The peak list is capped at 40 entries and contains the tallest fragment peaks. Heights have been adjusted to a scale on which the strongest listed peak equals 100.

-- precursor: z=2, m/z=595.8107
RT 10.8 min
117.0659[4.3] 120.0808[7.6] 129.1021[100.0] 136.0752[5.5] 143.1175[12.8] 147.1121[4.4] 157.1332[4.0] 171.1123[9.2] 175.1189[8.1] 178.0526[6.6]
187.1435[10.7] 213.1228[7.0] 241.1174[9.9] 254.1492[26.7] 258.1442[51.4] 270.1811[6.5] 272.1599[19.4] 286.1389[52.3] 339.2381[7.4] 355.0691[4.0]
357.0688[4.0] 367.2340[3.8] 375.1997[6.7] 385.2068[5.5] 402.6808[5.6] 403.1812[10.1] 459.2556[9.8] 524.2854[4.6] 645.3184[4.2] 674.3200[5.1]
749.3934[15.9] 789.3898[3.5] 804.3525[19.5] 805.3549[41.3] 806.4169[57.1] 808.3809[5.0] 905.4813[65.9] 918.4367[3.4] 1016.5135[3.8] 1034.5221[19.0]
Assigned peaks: 175.1189: y1, 524.2854: y4, 749.3934: y6, 375.1997: y6 2+, 806.4169: y7, 905.4813: y8, 1034.5221: y9, 286.1389: b2, 385.2068: b3, 1016.5135: b9, 789.3898: y7-NH3, 129.1021: a1, 258.1442: a2, 254.1492: VGP internal, 120.0808: imm F
Best match: [+57.0215]-VEVGPQTFTR
Confidence: fair, 80%
Observed mass: 1189.607 Da

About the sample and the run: Species in the dataset: Dictyostelium discoideum and Salmonella enterica subsp. enterica serovar Typhimurium str. 14028S. Digest: trypsin. Fragmentation: HCD; instrument: Q Exactive.